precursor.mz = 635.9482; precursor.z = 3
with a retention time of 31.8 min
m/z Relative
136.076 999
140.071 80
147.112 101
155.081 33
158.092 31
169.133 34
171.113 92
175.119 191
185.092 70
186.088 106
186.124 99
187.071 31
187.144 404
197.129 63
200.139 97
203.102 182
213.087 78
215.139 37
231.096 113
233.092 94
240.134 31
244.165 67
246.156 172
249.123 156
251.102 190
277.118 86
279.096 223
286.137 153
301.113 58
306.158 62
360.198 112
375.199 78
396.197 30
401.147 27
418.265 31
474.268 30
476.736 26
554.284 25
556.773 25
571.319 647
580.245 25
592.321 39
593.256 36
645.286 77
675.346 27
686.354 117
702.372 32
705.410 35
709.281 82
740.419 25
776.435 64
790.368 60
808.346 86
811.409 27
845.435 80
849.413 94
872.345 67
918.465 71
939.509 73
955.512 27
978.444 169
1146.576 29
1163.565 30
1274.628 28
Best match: YDANYDGKEYDPVEAR at M+1 90%
Cleavages seen: 10 of 15; Neutral mass: 1904.823 Da (M+1 peak)
Labelled peaks: 136.076 (Y immonium), 158.092 (y1-NH3), 169.133 (int. PV-CO), 175.119 (y1), 185.092 (int. DP-CO), 186.088 (int. AN), 186.124 (int. GK), 187.071 (int. DA), 197.129 (int. PV), 213.087 (int. DP), 246.156 (y2), 251.102 (a2), 279.096 (b2), 301.113 (int. DAN), 375.199 (y3), 474.268 (y4), 554.284 (y5-NH3), 571.319 (y5), 686.354 (y6), 849.413 (y7), 978.444 (y8), 1163.565 (y10)

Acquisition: The analysed material came from Homo sapiens. The sample: clinical group: rheumatoid arthritis; material: CD4+ T cells; treatment: tocilizumab; time: 4 months; method: LC-MS/MS Q Exactive. Fragmentation: HCD.